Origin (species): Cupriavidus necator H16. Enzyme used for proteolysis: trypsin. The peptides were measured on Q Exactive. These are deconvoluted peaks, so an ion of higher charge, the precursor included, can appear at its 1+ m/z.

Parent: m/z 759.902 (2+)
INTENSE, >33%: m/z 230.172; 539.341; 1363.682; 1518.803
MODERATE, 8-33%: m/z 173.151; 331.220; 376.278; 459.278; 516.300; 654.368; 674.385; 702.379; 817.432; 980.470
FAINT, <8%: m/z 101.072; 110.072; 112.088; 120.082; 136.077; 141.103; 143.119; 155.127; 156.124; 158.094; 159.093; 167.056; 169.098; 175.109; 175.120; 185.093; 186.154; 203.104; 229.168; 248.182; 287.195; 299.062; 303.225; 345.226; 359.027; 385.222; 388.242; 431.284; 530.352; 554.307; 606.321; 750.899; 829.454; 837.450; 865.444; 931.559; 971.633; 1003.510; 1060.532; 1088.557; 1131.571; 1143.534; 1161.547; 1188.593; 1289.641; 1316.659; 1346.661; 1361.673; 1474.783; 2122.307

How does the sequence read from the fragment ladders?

Charge 2+ and m/z 759.902 put the neutral mass of the precursor at 1517.789 Da.

y ladder, starting at 19.018 for water plus a proton, read from the C-terminus:
y1 376.278: +357.260 = K(+229.16)
y2 539.341: +163.063 = Y
y3 654.368: +115.027 = D
y4 817.432: +163.064 = Y
y5 1003.510: +186.078 = W
y6 1060.532: +57.022 = G
y7 1131.571: +71.039 = A
y8 1188.593: +57.022 = G
Intact peptide (MH+) less the final y ion: 330.20 = T with the terminal +229.16

The b-ion series, read from the N-terminus, with a start of 1.007 (one proton):
b1 331.220: +330.213 = T with the terminal +229.16
b2 388.242: +57.022 = G
b3 459.278: +71.036 = A
b4 516.300: +57.022 = G
b5 702.379: +186.079 = W
b6 865.444: +163.065 = Y
b7 980.470: +115.026 = D
b8 1143.534: +163.064 = Y
Last b ion to MH+ minus water: 357.25 = K(+229.16)

The match is the peptide [TMT6plex]-TGAGWYDYK[TMT6plex]. Its calculated mass is 1517.792 Da.

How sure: 99%
Peak assignments: 136.08: immonium Y, 159.09: immonium W, 230.17: intact tag, 303.23: a1, 331.22: b1, 376.28: y1, 388.24: b2, 431.28: a3, 459.28: b3, 516.30: b4, 539.34: y2, 654.37: y3, 674.39: a5, 702.38: b5, 750.90: parent-H2O++, 817.43: y4, 837.45: a6, 865.44: b6, 980.47: b7, 1003.51: y5, 1060.53: y6, 1131.57: y7, 1143.53: b8, 1188.59: y8, 1518.80: parent